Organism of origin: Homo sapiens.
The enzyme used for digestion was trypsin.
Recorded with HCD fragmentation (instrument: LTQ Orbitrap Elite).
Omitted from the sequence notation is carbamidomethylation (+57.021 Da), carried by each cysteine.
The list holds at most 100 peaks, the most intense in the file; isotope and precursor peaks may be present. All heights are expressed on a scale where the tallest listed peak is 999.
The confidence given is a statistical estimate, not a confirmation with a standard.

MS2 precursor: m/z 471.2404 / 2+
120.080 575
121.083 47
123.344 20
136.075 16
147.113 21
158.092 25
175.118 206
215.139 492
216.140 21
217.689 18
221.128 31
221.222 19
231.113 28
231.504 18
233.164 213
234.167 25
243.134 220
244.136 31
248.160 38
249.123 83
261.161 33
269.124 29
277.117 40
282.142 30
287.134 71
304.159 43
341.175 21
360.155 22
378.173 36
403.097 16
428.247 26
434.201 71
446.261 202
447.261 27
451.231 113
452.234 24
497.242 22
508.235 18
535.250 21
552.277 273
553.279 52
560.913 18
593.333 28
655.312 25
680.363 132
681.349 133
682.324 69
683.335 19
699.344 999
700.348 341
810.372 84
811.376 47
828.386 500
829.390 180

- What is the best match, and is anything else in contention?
  IEFTFER [99%]

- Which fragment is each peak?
  175.118,y1
304.159,y2
451.231,y3
552.277,y4
699.344,y5
828.386,y6
243.134,b2
158.092,y1-NH3
287.134,y2-NH3
434.201,y3-NH3
535.250,y4-NH3
682.324,y5-NH3
341.175,y5-H2O 2+
810.372,y6-H2O
215.139,a2
221.128,int. FT-CO
231.113,int. FT-H2O
249.123,int. FT
277.117,int. EF
120.080,imm(F)
121.083,imm(F) iso1
216.140,a2 iso1
244.136,b2 iso1
452.234,y3 iso1
553.279,y4 iso1
700.348,y5 iso1
811.376,y6-H2O iso1
829.390,y6 iso1

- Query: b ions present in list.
  b2.

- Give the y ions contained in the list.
  y1, y2, y3, y4, y5 and y6.